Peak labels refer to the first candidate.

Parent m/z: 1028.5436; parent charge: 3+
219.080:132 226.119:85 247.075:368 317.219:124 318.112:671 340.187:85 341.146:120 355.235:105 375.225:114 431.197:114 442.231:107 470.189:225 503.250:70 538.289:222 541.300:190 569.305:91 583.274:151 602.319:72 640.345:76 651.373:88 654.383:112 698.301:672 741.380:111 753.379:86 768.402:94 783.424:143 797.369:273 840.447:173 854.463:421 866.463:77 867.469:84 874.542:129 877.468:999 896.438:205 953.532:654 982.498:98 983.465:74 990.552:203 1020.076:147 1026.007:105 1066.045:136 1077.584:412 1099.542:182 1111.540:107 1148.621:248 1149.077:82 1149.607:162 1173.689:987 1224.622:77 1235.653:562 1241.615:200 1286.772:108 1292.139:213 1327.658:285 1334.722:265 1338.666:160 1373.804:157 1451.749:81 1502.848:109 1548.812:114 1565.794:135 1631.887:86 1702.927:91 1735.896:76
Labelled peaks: 340.187 LPE internal | 341.146 PQD internal | 375.225 y3 | 442.231 b4 | 470.189 PQDE internal | 503.250 PELY internal | 538.289 y4 | 541.300 b5 | 583.274 PQDEI internal | 602.319 PELYV internal | 651.373 y5 | 654.383 b6 | 698.301 PQDEID internal | 783.424 b7 | 854.463 b8 | 877.468 y7 | 953.532 b9 | 990.552 y8 | 1066.045 y19++ | 1077.584 y9 | 1148.621 y10 | 1235.653 y11 | 1334.722 y12 | 1548.812 y14
Top hit: LAQEVLEAVPQDEIDVVSASLPELYVEK
ID confidence: 99%
Elemental formula: C138H223N31O48 | Bond coverage: 16 of 27 | Residues whose order the peaks leave open: L1-E4, P10-I14, D15-V16, P22-E23, V26-K28
Another precursor seems to contribute: QLLAEESLPTTPFSLILGK/2 at m/z 1029.08, with 317.219 y3 | 355.235 b3 | 874.542 y8 | 1173.689 y11 | 1286.772 y12 | 1373.804 y13 | 1502.848 y14 | 1631.887 y15 | 1702.927 y16

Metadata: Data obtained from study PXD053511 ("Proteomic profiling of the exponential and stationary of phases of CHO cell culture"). Sample organism: Cricetulus griseus. Proteins were subjected to digestion with trypsin. MS2 spectra: HCD, acquired on Orbitrap Eclipse.